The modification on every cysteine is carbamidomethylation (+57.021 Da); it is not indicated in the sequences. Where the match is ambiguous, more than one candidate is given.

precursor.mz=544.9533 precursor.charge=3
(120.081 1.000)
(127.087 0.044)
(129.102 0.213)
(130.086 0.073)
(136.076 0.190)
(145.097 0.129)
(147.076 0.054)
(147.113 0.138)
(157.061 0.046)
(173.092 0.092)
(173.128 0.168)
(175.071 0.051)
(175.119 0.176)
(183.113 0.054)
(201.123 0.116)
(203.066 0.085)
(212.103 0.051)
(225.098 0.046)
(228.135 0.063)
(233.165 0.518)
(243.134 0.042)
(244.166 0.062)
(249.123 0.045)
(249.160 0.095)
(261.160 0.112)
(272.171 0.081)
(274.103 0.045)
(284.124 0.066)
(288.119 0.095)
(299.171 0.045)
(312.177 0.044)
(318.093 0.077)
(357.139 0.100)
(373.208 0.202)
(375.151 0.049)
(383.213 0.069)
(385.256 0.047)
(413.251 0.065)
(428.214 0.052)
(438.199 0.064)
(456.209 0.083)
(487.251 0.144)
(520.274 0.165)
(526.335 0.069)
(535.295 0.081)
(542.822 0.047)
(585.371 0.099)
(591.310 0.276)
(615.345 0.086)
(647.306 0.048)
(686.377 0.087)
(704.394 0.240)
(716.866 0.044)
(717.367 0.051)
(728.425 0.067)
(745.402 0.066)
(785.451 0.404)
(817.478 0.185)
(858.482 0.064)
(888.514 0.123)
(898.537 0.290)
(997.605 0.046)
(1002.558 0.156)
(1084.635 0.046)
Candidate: LSSDDLNALIAHAHR
ID confidence: high
Molecular formula: C69H113N23O23 | Calculated mass: 1631.8380 Da | Mass error: +0.1 ppm | Matched intensity: 26% | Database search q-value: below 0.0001 | From protein: MICOS complex subunit MIC60 (immt, A0A8C4DWH4) | Precursor neutral mass: 1631.838 Da
Ions assigned:
173.128  a2
175.119  y1
183.113  b2-H2O
201.123  b2
299.171  internal LNA
312.177  y2
318.093  internal SDD
383.213  y3
520.274  y4
591.310  y5
704.394  y6
716.866  y13++
717.367  y13++ isotope
817.478  y7
888.514  y8
1002.558  y9

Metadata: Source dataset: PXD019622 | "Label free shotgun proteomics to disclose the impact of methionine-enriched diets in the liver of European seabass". The analysed material came from Dicentrarchus labrax. European seabass juveniles were fed plant-based diets with four dietary methionine levels (0.77%, 1%, 1.36% and 1.66% w/w; 1% is the reference diet) for 85 days in triplicate tanks. Liver proteomes of three fish per tank (nine per diet) were compared by label-free shotgun proteomics to assess the hepatic response to methionine supplementation. Conditions of this sample: material: liver; time: 85 days of feeding. Proteolysis: trypsin. Recorded on Q Exactive.